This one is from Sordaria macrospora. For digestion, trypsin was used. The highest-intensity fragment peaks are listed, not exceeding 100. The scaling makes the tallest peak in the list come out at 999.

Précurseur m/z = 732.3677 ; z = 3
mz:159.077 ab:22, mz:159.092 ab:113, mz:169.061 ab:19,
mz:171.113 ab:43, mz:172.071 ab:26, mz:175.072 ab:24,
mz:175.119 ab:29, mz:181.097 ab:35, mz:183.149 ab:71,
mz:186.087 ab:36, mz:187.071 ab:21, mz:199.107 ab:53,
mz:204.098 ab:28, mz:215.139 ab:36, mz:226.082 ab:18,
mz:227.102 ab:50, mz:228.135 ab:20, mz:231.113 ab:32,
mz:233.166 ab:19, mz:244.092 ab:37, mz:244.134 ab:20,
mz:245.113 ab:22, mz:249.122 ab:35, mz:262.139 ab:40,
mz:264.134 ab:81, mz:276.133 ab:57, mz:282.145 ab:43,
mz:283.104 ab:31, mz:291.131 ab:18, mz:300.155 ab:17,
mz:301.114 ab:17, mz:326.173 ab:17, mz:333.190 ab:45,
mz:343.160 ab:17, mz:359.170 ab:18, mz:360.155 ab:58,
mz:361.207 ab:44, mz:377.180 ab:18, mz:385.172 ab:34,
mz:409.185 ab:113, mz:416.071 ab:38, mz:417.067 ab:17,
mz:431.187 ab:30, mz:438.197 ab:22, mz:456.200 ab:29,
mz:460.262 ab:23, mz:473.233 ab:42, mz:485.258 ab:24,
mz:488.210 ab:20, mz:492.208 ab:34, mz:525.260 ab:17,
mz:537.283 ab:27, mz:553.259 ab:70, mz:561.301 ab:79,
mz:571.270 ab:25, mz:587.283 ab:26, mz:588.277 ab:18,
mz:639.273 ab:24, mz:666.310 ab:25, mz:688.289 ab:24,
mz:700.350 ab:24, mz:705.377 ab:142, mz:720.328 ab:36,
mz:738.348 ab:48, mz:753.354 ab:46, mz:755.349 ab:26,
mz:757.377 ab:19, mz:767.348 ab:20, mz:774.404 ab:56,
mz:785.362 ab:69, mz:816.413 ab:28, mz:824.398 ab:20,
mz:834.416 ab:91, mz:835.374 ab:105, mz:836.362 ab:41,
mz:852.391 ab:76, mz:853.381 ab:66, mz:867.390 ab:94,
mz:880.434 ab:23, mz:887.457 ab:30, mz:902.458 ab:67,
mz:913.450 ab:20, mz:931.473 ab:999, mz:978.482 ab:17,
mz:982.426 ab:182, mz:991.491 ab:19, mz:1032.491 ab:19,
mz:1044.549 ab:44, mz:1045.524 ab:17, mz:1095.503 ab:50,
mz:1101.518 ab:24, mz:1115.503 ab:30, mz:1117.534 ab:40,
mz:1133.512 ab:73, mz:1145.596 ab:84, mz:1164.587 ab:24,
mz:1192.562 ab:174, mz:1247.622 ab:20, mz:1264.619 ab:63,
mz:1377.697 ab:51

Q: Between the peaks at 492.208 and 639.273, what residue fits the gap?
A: Here the gap is 147.065, a match for phenylalanine (F) with its residue mass of 147.068.

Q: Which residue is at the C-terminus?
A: Lysine, symbol K.

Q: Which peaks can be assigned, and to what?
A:
mz,ion
931.473,y9
705.377,y7
835.374,b8-NH3
834.416,y8
1145.596,y11
852.391,b8
1133.512,b11-H2O
1264.619,b12
276.133,b3
199.107,int. PT
227.102,int. PE
738.348,b7
1044.549,y10
361.207,y3
171.113,int. PT-CO
282.145,int. PTT-H2O
262.139,y2
215.139,int. TL
720.328,b7-H2O
181.097,int. PT-H2O
492.208,b5
385.172,int. PEGT
816.413,y8-H2O
571.270,int. PEGTSV
639.273,b6
159.077,int. GT
245.113,y2-NH3
187.071,int. EG
913.450,y9-H2O
1032.491,b10-H2O
169.061,int. EG-H2O
377.180,b4
359.170,b4-H2O
300.155,int. PTT

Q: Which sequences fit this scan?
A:
1. FGATDFVNPTTLPEGTSVVDK, probability 0.99

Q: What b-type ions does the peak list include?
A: b3, b4, b5, b6, b7, b8 and b12.

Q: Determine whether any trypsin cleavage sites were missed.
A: None present.

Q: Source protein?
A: S-(hydroxymethyl)glutathione dehydrogenase (SMACR_06557, A0A8S8ZYN4), residues 238 to 258.

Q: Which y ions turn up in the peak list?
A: y2, y3, y7, y8, y9, y10 and y11.